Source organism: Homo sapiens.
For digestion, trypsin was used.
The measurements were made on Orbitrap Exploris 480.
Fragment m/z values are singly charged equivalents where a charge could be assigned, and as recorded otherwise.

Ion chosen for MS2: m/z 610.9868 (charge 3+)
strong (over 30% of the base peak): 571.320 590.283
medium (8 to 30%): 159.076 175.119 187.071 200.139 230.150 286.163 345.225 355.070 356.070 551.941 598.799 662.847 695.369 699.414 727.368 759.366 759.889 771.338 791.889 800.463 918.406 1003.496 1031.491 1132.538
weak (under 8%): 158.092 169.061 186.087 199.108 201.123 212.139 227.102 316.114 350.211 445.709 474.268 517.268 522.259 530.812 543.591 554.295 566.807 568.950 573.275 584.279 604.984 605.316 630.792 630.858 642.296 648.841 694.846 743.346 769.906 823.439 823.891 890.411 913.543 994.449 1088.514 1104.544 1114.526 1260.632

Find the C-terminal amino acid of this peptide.
R = arginine.

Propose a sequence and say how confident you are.
ANANRDEFLTKPEVAR
Estimated confidence: very high

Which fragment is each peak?
158.09: a2
169.06: b2-NH3
175.12: y1
186.09: b2
199.11: PE-CO internal
212.14: TK-H2O internal
227.10: PE internal
230.15: TK internal
286.16: y5 2+
345.23: y3
350.21: y6 2+
474.27: y4
530.81: y9 2+
554.30: y5-NH3
571.32: y5
604.98: p-H2O 3+
605.32: p-NH3 3+
642.30: b6
699.41: y6
743.35: a7
771.34: b7
800.46: y7
823.44: y14 2+
890.41: a8
913.54: y8
918.41: b8
1003.50: a9
1031.49: b9
1104.54: a10
1114.53: b10-H2O
1132.54: b10
1260.63: b11

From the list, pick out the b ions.
b2, b6, b7, b8, b9, b10 and b11.